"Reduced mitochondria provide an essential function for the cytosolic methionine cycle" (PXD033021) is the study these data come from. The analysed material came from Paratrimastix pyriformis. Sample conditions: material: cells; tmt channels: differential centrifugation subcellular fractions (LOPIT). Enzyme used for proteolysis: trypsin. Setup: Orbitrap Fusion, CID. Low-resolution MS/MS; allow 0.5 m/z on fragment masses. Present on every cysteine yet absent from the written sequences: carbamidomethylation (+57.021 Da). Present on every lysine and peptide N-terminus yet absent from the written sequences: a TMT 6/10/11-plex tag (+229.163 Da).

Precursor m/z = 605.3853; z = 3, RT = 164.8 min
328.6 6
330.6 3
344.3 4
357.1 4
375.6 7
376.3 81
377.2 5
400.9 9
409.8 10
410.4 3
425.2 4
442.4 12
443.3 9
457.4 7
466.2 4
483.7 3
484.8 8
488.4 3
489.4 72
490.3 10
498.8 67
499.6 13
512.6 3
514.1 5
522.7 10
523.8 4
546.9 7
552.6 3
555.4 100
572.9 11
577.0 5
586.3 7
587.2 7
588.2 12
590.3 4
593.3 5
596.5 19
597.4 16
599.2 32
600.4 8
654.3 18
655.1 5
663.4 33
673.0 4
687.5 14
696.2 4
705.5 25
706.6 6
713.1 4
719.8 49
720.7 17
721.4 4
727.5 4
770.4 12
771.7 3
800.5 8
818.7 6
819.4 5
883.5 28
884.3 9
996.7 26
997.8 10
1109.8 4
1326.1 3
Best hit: LQEIGLILTDLK
Match probability: 0.99
Also possible: none in contention
Chemical formula: C78[13C]8H150N16[15N]2O23
Calculated mass: 1813.1330 Da
Error: +0.6 ppm
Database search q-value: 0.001
Protein match: Aldehyde dehydrogenase (PAPYR_6856, A0ABQ8UEA7)
Location: 180-191
Protein's organism: Paratrimastix pyriformis
Specificity: one end was not made by the enzyme
Residues the ladder does not order: L1-G5, T9-D10
What each peak is: 376.3 y1, 489.4 y2, 705.5 y4, 818.7 y5, 409.8 y5(2+), 522.7 y7(2+), 770.4 b5, 883.5 b6, 442.4 b6(2+), 996.7 b7, 498.8 b7(2+), 1109.8 b8, 555.4 b8(2+), 663.4 b10(2+), 719.8 b11(2+), 586.3 y3-18, 687.5 y4-18, 800.5 y5-18, 654.3 b10-18(2+), 377.2 y1 iso1, 490.3 y2 iso1, 706.6 y4 iso1, 997.8 b7 iso1